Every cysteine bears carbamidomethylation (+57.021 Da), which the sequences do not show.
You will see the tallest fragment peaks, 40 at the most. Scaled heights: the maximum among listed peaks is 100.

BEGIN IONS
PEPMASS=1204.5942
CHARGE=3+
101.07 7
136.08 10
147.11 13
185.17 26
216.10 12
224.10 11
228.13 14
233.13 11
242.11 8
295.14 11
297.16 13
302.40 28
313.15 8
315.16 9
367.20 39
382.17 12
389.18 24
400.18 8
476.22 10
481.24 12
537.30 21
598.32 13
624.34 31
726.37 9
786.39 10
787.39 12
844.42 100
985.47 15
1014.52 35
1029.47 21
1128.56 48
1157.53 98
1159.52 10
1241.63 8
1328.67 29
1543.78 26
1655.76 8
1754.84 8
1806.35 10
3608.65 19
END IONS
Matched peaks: y1 147.11, y3 367.20, y5 537.30, y6 624.34, y7 787.39, y8 844.42, y10 1014.52, y11 1128.56, y13 1328.67, y15 1543.78, b4 476.22, b7 786.39, b9 1029.47, b10 1157.53, b16 1655.76, b17 1754.84, b19²⁺ 985.47, internal QS 216.10, internal PGS-H2O 224.10, internal VQ 228.13, internal PGS 242.11, internal VQS-H2O 297.16, internal PGSA 313.15, internal VQS 315.16, internal PGSAS 400.18, imm. Q 101.07, imm. Y 136.08
Likeliest peptide: GDFRPNVNEQPGSASVVQSVSQSLNGIGYSGIGYK - confident, 99%
Modified residues: none
Precursor mass error: -1.2 ppm
Matched intensity: 77%
Neutral mass: 3610.761 Da
Order not fixed by the main ion series: G1-R4, P5-V7, N8-E9, P11-V16, Q18-S19, S21-Q22, S23-L24, G26-I27, G31-I32, G33-Y34

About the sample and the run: Proteins were digested with trypsin. Note that the instrument was Orbitrap Fusion. Where isotope peaks gave a fragment's charge, it was converted to its singly charged m/z.